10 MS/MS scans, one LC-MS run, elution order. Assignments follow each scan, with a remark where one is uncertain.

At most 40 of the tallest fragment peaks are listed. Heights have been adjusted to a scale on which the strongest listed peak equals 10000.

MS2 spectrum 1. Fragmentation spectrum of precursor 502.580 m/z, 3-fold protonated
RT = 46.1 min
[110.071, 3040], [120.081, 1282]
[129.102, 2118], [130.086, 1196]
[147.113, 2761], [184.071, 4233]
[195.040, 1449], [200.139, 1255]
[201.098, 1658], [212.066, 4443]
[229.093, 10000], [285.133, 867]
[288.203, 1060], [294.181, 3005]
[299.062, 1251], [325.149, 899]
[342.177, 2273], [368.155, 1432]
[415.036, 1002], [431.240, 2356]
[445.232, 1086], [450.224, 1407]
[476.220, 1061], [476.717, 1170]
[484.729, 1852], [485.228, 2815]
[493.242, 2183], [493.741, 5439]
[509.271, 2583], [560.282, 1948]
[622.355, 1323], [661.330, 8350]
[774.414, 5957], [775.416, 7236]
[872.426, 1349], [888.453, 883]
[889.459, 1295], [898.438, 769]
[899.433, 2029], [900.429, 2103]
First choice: GPHM(ox)ASTGQIGSAFK with an M+1 precursor (90%)
Backbone bonds with an ion: 4 of 14
Matched peaks: 110.071 [imm(H)], 120.081 [imm(F)], 129.102 [y1-H2O], 130.086 [y1-NH3], 147.113 [y1], 294.181 [y2], 509.271 [y5], 622.355 [y6]

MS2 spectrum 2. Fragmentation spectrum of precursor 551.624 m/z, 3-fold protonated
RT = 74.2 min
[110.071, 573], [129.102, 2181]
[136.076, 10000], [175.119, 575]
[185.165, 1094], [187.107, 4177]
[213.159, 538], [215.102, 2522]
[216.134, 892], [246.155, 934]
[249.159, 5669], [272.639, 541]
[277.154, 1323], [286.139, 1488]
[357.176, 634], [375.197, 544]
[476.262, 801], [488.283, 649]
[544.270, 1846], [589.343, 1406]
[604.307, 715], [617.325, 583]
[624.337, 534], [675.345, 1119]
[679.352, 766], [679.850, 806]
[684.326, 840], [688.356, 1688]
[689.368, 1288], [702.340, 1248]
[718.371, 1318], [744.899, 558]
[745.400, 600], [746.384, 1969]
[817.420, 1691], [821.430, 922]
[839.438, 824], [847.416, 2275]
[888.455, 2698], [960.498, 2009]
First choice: YLEASKLETEIEAR with an M+1 precursor (99%)
Backbone bonds with an ion: 10 of 13
Matched peaks: 136.076 [imm(Y)], 175.119 [y1], 216.134 [internal SK], 246.155 [y2], 249.159 [a2], 277.154 [b2], 375.197 [y3], 488.283 [y4], 617.325 [y5], 679.352 [y12-H2O^2], 679.850 [y12-NH3^2], 688.356 [y12^2], 718.371 [y6], 744.899 [y13^2], 745.400 [y13^2 M+1], 847.416 [y7], 960.498 [y8]

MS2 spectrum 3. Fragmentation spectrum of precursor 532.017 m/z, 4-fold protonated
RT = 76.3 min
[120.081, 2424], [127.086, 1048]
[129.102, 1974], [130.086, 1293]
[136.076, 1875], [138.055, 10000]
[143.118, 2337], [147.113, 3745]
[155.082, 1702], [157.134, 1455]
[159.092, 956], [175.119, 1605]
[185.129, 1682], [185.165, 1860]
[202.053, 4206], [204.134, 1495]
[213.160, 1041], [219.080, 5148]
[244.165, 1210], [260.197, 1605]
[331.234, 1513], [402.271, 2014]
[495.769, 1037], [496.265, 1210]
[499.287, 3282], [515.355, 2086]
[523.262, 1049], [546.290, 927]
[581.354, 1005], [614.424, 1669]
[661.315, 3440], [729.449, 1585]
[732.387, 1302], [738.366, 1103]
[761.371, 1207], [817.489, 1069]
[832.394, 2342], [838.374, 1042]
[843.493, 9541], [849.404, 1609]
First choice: IMSEQPHHLVISDFNMPK with an M+2 precursor (40%); or IM(ox)AEQPHHLVISDFNMPK with an M+2 precursor (20%); or VLQSPLFDSASQSNESSSLK with an M+1 precursor (10%); or other (30%)
Matched peaks for the first candidate: 120.081 [imm(F)], 129.102 [y1-H2O], 130.086 [y1-NH3], 147.113 [y1], 244.165 [y2], 838.374 [y7]

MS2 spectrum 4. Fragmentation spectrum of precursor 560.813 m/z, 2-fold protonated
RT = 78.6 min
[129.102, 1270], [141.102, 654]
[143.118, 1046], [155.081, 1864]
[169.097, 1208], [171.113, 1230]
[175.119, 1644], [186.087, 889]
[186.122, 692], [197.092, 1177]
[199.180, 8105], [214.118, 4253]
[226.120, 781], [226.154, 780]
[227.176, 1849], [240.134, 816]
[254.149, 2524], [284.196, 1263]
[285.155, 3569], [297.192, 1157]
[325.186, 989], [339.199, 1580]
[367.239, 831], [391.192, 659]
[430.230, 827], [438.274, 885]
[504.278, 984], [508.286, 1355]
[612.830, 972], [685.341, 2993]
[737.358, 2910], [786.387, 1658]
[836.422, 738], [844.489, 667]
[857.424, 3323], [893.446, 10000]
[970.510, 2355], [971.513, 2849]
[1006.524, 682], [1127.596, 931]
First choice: LIGVNDGYLR with an M+1 precursor (99%)
Backbone bonds with an ion: 6 of 9 | Protein's organism: Rhizobium johnstonii
Matched peaks: 175.119 [y1], 199.180 [a2], 227.176 [b2], 284.196 [b3], 508.286 [y4], 737.358 [y6], 836.422 [y7], 893.446 [y8], 1006.524 [y9]

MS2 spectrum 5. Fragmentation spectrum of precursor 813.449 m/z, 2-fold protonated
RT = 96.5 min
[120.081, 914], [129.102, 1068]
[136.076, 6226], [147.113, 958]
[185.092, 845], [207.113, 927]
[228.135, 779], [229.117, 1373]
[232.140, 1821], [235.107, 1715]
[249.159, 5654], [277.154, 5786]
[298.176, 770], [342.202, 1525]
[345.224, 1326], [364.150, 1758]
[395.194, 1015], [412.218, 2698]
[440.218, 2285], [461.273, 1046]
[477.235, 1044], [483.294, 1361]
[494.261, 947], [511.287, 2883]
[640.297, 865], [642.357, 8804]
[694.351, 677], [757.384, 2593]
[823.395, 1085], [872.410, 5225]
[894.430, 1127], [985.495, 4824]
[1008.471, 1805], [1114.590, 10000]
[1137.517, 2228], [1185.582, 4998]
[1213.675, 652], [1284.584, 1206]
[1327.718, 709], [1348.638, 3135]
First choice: SPLNVPDSGALLSVQK with an M+1 precursor (90%)
Backbone bonds with an ion: 6 of 15
Matched peaks: 129.102 [y1-H2O], 147.113 [y1], 185.092 [b2], 298.176 [b3], 395.194 [b4-NH3], 412.218 [b4], 461.273 [y4], 483.294 [a5], 494.261 [b5-NH3], 511.287 [b5], 1213.675 [y12], 1327.718 [y13]

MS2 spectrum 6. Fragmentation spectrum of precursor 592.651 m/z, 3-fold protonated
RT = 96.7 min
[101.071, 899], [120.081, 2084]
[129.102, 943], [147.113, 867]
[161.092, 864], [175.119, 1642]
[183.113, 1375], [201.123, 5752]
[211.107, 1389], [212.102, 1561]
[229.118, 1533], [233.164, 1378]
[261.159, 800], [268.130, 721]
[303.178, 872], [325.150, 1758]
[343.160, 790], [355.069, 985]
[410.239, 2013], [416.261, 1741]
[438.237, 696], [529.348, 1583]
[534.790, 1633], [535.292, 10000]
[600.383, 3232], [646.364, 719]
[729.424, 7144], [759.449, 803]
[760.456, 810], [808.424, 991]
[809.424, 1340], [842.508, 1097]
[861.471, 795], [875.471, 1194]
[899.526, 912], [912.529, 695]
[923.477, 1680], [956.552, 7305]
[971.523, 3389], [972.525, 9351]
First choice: TSQFLSHLSNEISALK with an M+1 precursor (50%); or ASDNKRFLDGAILEAR (5%); or other (45%)
Matched peaks for the first candidate: 101.071 [imm(Q)], 120.081 [imm(F)], 129.102 [y1-H2O], 147.113 [y1], 161.092 [a2], 201.123 [y4-NH3^2], 861.471 [y8], 956.552 [y9-H2O]

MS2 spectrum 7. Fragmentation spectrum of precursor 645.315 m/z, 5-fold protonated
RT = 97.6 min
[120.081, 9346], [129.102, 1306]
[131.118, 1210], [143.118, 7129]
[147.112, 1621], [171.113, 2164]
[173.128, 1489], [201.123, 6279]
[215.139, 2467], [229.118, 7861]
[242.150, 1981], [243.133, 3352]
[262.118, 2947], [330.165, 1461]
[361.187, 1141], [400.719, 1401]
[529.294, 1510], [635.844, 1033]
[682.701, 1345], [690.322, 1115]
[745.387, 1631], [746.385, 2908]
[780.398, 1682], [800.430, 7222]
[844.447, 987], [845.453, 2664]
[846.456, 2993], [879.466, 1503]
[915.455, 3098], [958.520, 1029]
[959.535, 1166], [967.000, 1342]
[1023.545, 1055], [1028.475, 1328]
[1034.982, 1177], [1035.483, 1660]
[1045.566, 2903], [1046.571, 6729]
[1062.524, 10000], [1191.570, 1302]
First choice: LQPGDIADAATVTDDQIHEAFDKSKDTYR with an M+2 precursor (50%); or other (50%)
Matched peaks: 120.081 [imm(F)], 242.150 [b2], 690.322 [y17^3], 879.466 [y7-H2O], 1034.982 [y17^2], 1035.483 [y17^2 M+1]

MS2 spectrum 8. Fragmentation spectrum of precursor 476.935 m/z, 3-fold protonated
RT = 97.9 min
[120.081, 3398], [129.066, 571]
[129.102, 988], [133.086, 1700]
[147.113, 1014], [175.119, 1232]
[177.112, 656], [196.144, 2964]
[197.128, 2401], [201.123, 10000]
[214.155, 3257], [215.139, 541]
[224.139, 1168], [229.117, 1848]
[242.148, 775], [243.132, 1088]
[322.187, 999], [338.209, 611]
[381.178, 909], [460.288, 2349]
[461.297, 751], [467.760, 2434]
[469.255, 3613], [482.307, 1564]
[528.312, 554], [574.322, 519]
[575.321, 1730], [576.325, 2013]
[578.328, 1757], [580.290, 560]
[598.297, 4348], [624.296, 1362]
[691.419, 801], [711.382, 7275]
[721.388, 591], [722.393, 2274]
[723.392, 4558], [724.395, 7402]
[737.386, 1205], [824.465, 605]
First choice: DKPPADLINAFVK with an M+1 precursor (80%); or other (20%)
Matched peaks: 120.081 [imm(F)], 129.102 [y1-H2O], 147.113 [y1], 197.128 [y3^2], 578.328 [y5], 624.296 [b6], 691.419 [y6], 737.386 [b7]

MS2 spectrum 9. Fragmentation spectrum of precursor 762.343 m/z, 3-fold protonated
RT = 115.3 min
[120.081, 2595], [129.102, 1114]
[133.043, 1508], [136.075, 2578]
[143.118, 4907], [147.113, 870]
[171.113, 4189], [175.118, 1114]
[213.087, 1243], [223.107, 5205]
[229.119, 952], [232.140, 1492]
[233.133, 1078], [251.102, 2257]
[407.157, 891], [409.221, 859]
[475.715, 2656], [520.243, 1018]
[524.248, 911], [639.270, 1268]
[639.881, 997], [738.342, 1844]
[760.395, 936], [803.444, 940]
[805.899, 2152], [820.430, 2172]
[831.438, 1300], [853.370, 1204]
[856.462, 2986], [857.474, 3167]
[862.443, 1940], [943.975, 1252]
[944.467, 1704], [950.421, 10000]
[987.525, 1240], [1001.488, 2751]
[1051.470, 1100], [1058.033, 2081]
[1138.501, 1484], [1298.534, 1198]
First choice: SYSSIFSTLC(cam)STPDVDDAYR with an M+1 precursor (99%)
Backbone bonds with an ion: 11 of 19
Matched peaks: 120.081 [imm(F)], 133.043 [imm(C(cam))], 136.075 [imm(Y)], 175.118 [y1], 213.087 [internal PD], 223.107 [a2], 251.102 [b2], 407.157 [b4-H2O], 409.221 [y3], 475.715 [y8^2], 520.243 [b5-H2O], 524.248 [y4], 639.270 [y5], 738.342 [y6], 853.370 [y7], 950.421 [y8], 1051.470 [y9], 1138.501 [y10], 1298.534 [y11]

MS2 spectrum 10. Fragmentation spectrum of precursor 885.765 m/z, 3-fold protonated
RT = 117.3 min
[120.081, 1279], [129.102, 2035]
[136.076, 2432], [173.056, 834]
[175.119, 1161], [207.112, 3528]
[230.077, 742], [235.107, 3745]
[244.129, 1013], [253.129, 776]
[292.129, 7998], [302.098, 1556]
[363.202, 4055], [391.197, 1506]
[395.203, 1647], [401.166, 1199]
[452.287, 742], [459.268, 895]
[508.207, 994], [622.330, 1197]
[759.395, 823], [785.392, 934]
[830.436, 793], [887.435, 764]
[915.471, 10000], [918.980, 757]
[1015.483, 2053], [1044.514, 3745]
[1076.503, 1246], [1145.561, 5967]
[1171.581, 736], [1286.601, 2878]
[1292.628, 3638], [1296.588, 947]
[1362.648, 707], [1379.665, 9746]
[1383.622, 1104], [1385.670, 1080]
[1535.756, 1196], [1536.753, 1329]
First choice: GDEVMTGQPLLQVN(deam)GVETYYGNIR with an M+1 precursor (90%)
Backbone bonds with an ion: 12 of 23
Matched peaks: 136.076 [imm(Y)], 173.056 [b2], 175.119 [y1], 302.098 [b3], 401.166 [b4], 459.268 [y4], 622.330 [y5], 785.392 [y6], 918.980 [y16^2], 1015.483 [y8], 1171.581 [y10], 1286.601 [y11], 1385.670 [y12]

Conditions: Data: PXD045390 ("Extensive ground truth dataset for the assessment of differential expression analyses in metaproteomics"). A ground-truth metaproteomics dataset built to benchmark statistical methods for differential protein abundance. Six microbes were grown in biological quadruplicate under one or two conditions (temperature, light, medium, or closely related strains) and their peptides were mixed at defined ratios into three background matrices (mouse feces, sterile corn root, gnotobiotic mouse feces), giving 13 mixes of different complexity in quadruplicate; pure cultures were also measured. The peptides come from proteins digested with trypsin. Spectra from Orbitrap Exploris 480, fragmentation method HCD.